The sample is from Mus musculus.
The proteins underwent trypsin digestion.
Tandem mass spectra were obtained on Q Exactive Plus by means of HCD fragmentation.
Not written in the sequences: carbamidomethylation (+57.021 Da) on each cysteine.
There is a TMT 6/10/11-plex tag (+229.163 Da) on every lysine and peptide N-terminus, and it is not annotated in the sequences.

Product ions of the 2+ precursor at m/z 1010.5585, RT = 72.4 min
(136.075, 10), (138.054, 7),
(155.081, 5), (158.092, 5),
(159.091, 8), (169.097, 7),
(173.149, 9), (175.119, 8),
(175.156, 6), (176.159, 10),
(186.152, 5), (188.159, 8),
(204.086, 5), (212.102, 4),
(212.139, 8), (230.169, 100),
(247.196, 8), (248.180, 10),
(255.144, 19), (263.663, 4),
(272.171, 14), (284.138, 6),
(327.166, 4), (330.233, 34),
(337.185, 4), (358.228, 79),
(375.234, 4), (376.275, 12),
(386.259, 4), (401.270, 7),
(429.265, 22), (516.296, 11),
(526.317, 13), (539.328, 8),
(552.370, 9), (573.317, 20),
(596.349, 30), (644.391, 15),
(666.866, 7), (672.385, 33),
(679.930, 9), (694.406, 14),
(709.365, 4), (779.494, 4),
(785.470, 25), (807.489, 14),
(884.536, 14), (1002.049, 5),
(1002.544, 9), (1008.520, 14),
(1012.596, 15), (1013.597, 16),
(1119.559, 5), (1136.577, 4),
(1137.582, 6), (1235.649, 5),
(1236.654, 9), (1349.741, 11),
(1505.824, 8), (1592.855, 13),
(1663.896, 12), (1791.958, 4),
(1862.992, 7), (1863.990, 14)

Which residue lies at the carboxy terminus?
That is arginine (R).

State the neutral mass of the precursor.
The neutral mass is 2019.102 Da, from (m/z − 1.00728) × 2.

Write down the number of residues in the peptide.
It contains 17 residues.

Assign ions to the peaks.
175.119 (y1 +R), 272.171 (y2 +P), 539.328 (y5 +PGL), 596.349 (y6 +G), 1008.520 (y9 +PWE), 1136.577 (y10 +Q), 1235.649 (y11 +V), 358.228 (b1 +Q), 429.265 (b2 +A), 516.296 (b3 +S), 573.317 (b4 +G), 672.385 (b5 +V), 785.470 (b6 +L), 884.536 (b7 +V), 1012.596 (b8 +Q), 158.092 (y1-NH3), 255.144 (y2-NH3), 1119.559 (y10-NH3), 330.233 (a1), 401.270 (a2), 644.391 (a5), 1002.049 (parent-NH3²⁺), 155.081 (int. GP), 212.102 (int. GPG), 284.138 (int. PW), 159.091 (imm W), 230.169 (intact tag), 1002.544 (parent-NH3²⁺ 13C), 1013.597 (b8 13C)

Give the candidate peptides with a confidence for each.
QASGVLVQPWEGPGLPR (0.99)

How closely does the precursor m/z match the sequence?
The deviation from the calculated m/z of 1010.5625 is -4.0 ppm.

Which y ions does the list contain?
y1, y2, y5, y6, y9, y10 and y11.

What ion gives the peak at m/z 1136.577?
m/z 1136.577 is identified as y10, representing the last 10 residues (QPWEGPGLPR), charge 1+.

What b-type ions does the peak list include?
b1, b2, b3, b4, b5, b6, b7 and b8.